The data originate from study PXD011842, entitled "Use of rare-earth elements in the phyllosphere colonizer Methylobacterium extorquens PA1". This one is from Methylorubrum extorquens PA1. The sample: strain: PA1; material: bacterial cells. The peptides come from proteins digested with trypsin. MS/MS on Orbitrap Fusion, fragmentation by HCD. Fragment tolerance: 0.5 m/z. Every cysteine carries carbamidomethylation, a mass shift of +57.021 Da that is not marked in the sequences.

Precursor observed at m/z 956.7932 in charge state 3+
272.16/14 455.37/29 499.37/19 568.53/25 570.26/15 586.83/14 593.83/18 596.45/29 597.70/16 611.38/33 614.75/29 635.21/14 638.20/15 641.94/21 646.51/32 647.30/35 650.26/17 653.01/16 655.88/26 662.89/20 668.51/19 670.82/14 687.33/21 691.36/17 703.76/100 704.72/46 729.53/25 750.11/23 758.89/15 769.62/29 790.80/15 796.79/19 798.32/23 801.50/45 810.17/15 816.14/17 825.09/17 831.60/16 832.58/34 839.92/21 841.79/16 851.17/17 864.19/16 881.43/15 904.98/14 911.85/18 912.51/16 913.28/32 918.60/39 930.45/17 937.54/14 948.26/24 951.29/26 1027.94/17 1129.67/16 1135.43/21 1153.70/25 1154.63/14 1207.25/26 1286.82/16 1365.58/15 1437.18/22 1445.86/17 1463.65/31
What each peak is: none
Call: unassigned